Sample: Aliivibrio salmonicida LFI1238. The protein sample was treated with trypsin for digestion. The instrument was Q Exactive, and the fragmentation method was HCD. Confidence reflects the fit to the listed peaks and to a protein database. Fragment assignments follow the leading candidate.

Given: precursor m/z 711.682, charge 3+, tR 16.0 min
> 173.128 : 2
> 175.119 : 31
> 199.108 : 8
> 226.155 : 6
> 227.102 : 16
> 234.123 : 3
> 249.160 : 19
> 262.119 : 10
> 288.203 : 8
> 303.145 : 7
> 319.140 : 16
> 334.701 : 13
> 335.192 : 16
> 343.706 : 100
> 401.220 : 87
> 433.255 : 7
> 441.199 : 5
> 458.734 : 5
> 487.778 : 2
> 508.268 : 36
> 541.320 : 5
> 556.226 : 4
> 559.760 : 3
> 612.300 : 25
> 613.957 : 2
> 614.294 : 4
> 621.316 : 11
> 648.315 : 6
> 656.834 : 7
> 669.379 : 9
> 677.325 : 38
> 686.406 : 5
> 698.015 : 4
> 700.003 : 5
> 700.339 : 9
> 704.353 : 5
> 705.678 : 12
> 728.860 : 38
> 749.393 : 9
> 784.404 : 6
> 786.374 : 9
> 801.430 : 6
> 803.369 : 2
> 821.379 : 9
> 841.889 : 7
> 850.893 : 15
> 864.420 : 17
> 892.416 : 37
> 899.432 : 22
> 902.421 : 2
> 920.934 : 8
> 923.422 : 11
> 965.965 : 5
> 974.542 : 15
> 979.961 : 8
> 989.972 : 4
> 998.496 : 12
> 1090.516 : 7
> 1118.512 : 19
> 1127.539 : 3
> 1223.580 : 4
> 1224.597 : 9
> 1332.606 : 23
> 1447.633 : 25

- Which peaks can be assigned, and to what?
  {"y1": 175.119, "internal PE-CO": 199.108, "internal PE": 227.102, "a2": 249.160, "y2": 288.203, "y5-NH3^2": 335.192, "y5^2": 343.706, "y6^2": 401.220, "b3": 433.255, "internal PEVD": 441.199, "y7^2": 458.734, "y8^2": 508.268, "y4-NH3": 541.320, "internal PEVDD": 556.226, "b10^2": 559.760, "y10^2": 621.316, "y11-NH3^2": 648.315, "y11^2": 656.834, "y5-NH3": 669.379, "b5": 677.325, "y5": 686.406, "precursor-H2O^3": 705.678, "y13^2": 728.860, "y6-NH3": 784.404, "y14^2": 786.374, "y6": 801.430, "b7-H2O": 803.369, "b7": 821.379, "y15-H2O^2": 841.889, "y15^2": 850.893, "a8": 864.420, "b8": 892.416, "y7-NH3": 899.432, "b16^2": 923.422, "b17^2": 979.961, "y8-NH3": 998.496, "a10": 1090.516, "b10": 1118.512, "y9-NH3": 1127.539, "y10-NH3": 1224.597, "b12": 1332.606, "b13": 1447.633}

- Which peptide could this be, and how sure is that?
  LYREDGSAPEVDDQNRLR - confident, 99%

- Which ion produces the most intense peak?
  You are looking at y5^2 at m/z 343.706, which corresponds to the last 5 residues (QNRLR), charge 2+.

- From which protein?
  Enoyl-[acyl-carrier-protein] reductase [NADH] (fabV, B6EHQ2), residues 316 to 333.

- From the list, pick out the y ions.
  y1, y2, y5, y6, y7, y8, y10, y11, y13, y14 and y15.

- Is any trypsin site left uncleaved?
  2 altogether: after R3 and R16.